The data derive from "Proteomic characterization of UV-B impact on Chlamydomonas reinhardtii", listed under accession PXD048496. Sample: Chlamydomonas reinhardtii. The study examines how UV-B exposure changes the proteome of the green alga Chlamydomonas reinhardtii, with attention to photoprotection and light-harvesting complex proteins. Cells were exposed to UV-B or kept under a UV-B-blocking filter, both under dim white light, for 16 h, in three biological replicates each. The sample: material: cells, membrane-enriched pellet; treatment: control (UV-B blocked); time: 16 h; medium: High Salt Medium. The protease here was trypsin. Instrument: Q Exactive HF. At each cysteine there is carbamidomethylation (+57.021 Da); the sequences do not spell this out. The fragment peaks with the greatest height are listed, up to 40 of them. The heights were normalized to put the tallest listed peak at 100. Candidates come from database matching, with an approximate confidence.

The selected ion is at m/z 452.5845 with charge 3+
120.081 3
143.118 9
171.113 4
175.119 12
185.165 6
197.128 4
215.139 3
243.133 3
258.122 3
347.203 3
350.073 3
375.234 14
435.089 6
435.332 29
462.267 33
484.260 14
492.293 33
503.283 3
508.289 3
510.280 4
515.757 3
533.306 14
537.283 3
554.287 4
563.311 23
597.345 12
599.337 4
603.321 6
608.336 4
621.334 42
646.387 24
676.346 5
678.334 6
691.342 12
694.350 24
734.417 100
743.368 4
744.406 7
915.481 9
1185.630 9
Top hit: VLLDGNFIHATR (fairly high)
Modified residues: none | Monoisotopic mass: 1354.7357 Da | Bonds covered: 7 of 11 | Protein match: UTP23 sensor motif region domain-containing protein (CHLRE_11g480800v5, A0A2K3D8Q4) | Taxon: Chlamydomonas reinhardtii | Measured neutral mass: 1354.732 Da | Residues the ladder does not order: V1-L3, G5-N6, A10-T11
Marked peaks:
484.260: y4
175.119: y1
597.345: y5
915.481: y8
744.406: y6
185.165: a2
120.081: Imm-F
515.757: y9(2+)
347.203: y3